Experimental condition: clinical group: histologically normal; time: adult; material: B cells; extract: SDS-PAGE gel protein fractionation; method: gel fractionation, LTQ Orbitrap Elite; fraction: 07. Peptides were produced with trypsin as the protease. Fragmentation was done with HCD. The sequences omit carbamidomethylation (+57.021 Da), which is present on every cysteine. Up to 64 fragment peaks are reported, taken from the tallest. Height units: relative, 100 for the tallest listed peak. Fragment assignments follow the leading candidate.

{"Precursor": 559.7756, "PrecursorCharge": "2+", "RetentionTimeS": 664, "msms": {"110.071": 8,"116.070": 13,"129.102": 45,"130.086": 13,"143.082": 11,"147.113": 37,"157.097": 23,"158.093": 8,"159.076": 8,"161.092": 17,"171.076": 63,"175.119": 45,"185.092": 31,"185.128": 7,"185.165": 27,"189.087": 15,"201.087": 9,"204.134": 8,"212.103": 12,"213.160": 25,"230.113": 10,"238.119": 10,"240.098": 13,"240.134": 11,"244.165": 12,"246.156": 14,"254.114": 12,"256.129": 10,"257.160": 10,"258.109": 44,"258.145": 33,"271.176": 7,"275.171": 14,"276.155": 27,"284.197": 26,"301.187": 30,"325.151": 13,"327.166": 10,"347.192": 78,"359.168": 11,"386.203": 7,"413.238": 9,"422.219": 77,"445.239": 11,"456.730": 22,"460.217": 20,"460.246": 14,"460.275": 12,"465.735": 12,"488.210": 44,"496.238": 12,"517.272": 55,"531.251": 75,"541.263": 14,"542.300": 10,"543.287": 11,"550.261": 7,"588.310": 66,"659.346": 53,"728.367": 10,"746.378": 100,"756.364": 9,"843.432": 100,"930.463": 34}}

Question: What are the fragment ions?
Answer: 147.11 (y1), 275.17 (y2), 460.25 (y4), 517.27 (y5), 588.31 (y6), 659.35 (y7), 746.38 (y8), 843.43 (y9), 422.22 (y9(2+)), 930.46 (y10), 465.74 (y10(2+)), 189.09 (b2), 129.10 (y1-H2O), 130.09 (y1-NH3), 257.16 (y2-H2O), 258.15 (y2-NH3), 386.20 (y3-NH3), 728.37 (y8-H2O), 456.73 (y10-H2O(2+)), 171.08 (b2-H2O), 258.11 (b3-H2O), 161.09 (a2), 143.08 (internal AA), 157.10 (internal SP-CO), 159.08 (internal SA), 185.09 (internal SP), 212.10 (internal SAA-H2O), 230.11 (internal SAA), 238.12 (internal PSA-H2O), 256.13 (internal PSA), 327.17 (internal PSAA)

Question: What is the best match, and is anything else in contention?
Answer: STSPSAAGGQQK (near certain)